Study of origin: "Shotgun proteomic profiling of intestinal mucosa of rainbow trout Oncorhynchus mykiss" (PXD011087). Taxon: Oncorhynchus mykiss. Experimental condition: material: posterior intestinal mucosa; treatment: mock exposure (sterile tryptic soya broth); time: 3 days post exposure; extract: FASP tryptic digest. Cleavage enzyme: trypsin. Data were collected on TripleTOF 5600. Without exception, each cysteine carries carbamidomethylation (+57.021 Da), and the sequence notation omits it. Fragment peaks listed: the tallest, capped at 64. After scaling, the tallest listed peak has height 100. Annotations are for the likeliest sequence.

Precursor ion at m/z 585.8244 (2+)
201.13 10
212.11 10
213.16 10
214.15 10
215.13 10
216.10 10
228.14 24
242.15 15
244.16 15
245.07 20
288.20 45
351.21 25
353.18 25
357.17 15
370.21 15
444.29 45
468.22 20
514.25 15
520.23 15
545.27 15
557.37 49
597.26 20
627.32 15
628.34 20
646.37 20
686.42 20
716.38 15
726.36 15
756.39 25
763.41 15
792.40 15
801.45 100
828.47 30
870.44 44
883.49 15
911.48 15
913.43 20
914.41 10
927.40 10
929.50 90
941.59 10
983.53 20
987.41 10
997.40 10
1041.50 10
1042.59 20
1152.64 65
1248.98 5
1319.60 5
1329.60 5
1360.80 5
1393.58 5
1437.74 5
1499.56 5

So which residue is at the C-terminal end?
Arginine, i.e. R.

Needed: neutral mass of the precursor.
In daltons, 1169.634, from (m/z − 1.00728) × 2.

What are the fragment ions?
213.16 [internal VL]; 214.15 [a2]; 242.15 [b2]; 245.07 [internal DE]; 288.20 [y2]; 353.18 [b3-17]; 357.17 [internal LQD]; 370.21 [b3]; 444.29 [y4]; 557.37 [y5]; 597.26 [b5-17]; 686.42 [y6]; 801.45 [y7]; 929.50 [y8]; 1042.59 [y9]

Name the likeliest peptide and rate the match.
QLQDELGVLR
Certainty: 99%

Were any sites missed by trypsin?
None present.